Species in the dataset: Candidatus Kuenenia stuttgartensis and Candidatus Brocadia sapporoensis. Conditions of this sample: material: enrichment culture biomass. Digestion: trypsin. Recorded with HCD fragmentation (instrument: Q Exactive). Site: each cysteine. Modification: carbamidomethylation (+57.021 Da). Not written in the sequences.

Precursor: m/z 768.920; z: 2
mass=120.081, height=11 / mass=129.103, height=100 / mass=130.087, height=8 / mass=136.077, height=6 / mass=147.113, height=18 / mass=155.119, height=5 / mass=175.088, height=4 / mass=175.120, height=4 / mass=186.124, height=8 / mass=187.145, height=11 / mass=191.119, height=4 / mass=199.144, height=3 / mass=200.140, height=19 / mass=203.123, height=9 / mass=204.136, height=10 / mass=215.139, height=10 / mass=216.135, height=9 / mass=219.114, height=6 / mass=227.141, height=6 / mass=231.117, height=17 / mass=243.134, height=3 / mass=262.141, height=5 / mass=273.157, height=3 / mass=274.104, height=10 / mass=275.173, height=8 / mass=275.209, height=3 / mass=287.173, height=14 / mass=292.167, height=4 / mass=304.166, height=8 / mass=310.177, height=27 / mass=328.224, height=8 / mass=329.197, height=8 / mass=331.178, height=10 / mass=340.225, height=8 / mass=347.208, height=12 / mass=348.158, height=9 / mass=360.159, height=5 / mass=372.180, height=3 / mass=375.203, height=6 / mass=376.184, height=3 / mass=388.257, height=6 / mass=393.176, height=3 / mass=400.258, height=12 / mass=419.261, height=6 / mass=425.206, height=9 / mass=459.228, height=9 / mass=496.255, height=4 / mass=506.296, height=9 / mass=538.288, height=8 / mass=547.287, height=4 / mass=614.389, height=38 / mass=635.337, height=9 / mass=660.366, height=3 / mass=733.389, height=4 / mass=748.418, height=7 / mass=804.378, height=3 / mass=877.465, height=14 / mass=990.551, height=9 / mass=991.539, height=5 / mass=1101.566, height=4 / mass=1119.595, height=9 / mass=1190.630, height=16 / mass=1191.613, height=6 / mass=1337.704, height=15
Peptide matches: {"AKFAEIEIESSGKK": "99%"}
PTMs: none | Elemental formula: C68H113N17O23 | Observed mass: 1535.825 Da | Stretches of unproven order: A1-K2, S11-G12
Annotation:
m/z 129.103: y1-H2O+
m/z 200.140: b2+
m/z 147.113: y1+
m/z 1190.630: y11+
m/z 1337.704: y12+
m/z 877.465: y8+
m/z 347.208: b3+
m/z 120.081: immonium F
m/z 348.158: int. FAE
m/z 1119.595: y10+
m/z 635.337: y6+
m/z 506.296: y5+
m/z 990.551: y9+
m/z 130.087: y1-NH3+
m/z 329.197: b3-H2O+
m/z 748.418: y7+
m/z 419.261: y4+
m/z 547.287: b5+
m/z 660.366: b6+
m/z 273.157: int. SGK
m/z 275.209: y2+
m/z 372.180: int. EIE